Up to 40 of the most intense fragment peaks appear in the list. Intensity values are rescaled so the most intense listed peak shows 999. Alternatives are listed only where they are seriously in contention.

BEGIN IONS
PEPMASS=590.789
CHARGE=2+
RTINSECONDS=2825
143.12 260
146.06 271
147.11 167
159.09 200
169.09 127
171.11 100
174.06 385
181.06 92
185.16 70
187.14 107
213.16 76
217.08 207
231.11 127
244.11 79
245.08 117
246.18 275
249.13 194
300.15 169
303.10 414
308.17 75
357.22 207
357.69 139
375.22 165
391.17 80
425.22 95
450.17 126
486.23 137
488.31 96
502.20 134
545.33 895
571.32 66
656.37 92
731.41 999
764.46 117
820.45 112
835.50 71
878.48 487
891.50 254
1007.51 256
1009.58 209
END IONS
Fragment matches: 147.11 = y1 +K, 246.18 = y2 +V, 375.22 = y3 +E, 488.31 = y4 +I, 545.33 = y5 +G, 731.41 = y6 +W, 878.48 = y7 +F, 1007.51 = y8 +E, 174.06 = b1 +(ac)-M, 303.10 = b2 +E, 450.17 = b3 +F, 357.22 = y3-H2O, 357.69 = y6-NH3^2, 146.06 = a1, 143.12 = internal-GI-CO, 171.11 = internal-GI, 244.11 = internal-WG, 300.15 = internal-GIE, 391.17 = internal-FWG, 486.23 = internal-WGIE, 159.09 = Imm-W
Peptide call: (ac)-MEFWGIEVK
Probability: 99%
PTMs: acetylation on the N-terminus | Monoisotopic mass: 1179.5634 Da | Bonds covered: 8 of 8 | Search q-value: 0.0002 | Precursor neutral mass: 1179.563 Da | Residues whose order the peaks leave open: none

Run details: The origin of the sample is Arabidopsis thaliana. Conditions of this sample: material: cell suspension culture; extract: GSrhino affinity purification, on-bead digest. The enzyme used for digestion was trypsin. Data acquired on Q Exactive.